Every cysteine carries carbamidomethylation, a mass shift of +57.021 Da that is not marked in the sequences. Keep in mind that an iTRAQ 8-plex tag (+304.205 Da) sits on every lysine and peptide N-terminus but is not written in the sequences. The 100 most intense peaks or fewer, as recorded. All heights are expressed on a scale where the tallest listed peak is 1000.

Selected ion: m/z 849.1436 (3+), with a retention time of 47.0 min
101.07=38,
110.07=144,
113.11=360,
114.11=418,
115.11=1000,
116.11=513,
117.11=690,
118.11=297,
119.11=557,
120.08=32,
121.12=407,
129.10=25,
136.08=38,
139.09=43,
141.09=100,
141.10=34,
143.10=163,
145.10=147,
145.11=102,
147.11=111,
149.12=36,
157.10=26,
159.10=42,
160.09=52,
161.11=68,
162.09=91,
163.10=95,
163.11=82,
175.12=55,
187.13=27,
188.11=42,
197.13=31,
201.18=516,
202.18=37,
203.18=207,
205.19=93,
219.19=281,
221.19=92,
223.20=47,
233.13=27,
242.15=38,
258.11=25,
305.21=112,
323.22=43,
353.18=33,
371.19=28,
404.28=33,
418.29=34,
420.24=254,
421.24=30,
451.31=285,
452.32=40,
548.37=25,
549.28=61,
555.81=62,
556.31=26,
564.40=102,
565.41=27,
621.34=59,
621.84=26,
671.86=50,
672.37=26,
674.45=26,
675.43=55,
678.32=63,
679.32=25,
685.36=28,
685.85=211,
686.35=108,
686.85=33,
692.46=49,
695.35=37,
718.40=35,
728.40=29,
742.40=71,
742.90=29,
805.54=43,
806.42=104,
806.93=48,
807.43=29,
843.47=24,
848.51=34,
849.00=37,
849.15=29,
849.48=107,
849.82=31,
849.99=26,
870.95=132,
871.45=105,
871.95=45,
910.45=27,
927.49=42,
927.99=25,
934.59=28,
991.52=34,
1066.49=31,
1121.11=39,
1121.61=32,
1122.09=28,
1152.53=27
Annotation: 101.07 (imm. Q), 113.11 (reporter ion), 114.11 (reporter ion), 115.11 (reporter ion), 116.11 (reporter ion), 117.11 (reporter ion), 118.11 (reporter ion), 119.11 (reporter ion), 121.12 (reporter ion), 305.21 (whole tag), 353.18 (internal-ELQ-H2O), 371.19 (internal-ELQ), 420.24 (b(1)+), 421.24 (b(1)+ 13C), 451.31 (y(1)+), 452.32 (y(1)+ 13C), 549.28 (b(2)+), 555.81 (b(4)++), 556.31 (b(4)++ 13C), 564.40 (y(2)+), 565.41 (y(2)+ 13C), 621.34 (b(5)++), 621.84 (b(5)++ 13C), 674.45 (y(3)-H2O+), 675.43 (y(3)-NH3+), 678.32 (b(3)+), 679.32 (b(3)+ 13C), 685.85 (b(6)++), 686.35 (b(6)++ 13C), 686.85 (b(6)++ 13C2), 692.46 (y(3)+), 718.40 (y(9)++), 742.40 (b(7)++), 742.90 (b(7)++ 13C), 805.54 (y(4)+), 806.42 (b(8)++), 806.93 (b(8)++ 13C), 807.43 (b(8)++ 13C2), 843.47 (parent-NH3+++), 870.95 (b(9)++), 871.45 (b(9)++ 13C), 871.95 (b(9)++ 13C2), 927.49 (b(10)++), 927.99 (b(10)++ 13C), 934.59 (y(5)+), 991.52 (b(11)++)
Rank 1: DEEKMELQEIQLK (50%); else DEEKMEIQEIQLK (50%)
Precursor neutral mass: 2544.409 Da

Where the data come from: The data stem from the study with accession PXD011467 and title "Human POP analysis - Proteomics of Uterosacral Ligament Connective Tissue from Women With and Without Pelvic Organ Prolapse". The sample was prepared from Homo sapiens. Recorded for this sample: material: uterosacral ligament connective tissue. enzyme=trypsin. Measured on Q Exactive.